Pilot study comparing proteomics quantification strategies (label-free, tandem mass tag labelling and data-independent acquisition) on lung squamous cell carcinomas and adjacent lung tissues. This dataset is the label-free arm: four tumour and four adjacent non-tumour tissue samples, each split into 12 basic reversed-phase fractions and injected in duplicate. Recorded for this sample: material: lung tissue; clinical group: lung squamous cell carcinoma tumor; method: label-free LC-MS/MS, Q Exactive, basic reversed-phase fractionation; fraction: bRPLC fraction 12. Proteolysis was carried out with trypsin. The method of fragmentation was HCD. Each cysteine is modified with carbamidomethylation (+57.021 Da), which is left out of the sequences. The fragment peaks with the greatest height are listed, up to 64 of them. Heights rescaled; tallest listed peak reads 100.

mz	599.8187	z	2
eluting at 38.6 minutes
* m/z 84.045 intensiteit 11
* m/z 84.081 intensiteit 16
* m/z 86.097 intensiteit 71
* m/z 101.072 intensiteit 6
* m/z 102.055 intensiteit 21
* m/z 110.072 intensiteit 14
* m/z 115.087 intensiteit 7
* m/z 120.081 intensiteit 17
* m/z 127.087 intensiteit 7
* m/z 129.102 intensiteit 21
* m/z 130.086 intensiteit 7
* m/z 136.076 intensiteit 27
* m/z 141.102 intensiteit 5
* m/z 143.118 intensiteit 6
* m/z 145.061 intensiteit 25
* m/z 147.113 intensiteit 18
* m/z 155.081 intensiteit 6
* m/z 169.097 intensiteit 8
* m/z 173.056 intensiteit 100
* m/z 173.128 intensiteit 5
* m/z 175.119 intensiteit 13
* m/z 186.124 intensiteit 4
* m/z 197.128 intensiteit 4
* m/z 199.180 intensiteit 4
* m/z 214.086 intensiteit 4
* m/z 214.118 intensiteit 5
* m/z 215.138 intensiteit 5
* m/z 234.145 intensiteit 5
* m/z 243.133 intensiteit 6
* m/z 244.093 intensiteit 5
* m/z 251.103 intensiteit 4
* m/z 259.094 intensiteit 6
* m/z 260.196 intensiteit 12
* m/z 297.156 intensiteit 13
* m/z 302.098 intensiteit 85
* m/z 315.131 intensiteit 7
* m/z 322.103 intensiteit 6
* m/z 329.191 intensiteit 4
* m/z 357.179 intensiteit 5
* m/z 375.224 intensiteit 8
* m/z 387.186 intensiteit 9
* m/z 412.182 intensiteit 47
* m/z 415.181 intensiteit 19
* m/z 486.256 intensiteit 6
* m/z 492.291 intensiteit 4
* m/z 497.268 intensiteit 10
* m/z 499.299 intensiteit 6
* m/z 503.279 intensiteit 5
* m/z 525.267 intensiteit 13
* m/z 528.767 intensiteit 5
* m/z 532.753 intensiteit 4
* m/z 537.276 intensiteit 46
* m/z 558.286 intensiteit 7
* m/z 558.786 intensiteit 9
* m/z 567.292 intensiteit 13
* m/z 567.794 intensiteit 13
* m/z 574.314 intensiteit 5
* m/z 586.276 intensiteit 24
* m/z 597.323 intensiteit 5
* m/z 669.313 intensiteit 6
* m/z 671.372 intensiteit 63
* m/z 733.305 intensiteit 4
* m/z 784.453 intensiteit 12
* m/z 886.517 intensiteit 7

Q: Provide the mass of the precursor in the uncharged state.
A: 1197.623 Da, the result of (m/z minus 1.00728) times 2.

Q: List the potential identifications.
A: (carb)-EELLPAQDIK (99%)

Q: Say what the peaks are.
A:
84.045 imm. E-H2O
84.081 imm. K-NH3
86.097 imm. L/I
101.072 imm. Q
102.055 imm. E
129.102 y1-H2O
130.086 y1-NH3
141.102 internal-PA-CO
145.061 a1
147.113 y1
169.097 internal-PA
173.056 b1
215.138 internal-EL-CO
243.133 internal-EL
244.093 internal-QD
260.196 y2
297.156 internal-PAQ
302.098 b2
315.131 internal-AQD
357.179 internal-QDI
375.224 y3
387.186 a3
412.182 internal-PAQD
415.181 b3
486.256 y4-NH3
503.279 y4
525.267 internal-PAQDI
574.314 y5
671.372 y6
784.453 y7

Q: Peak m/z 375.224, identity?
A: The ion y3 gives the peak at m/z 375.224; it corresponds to the last 3 residues (DIK), charge 1+.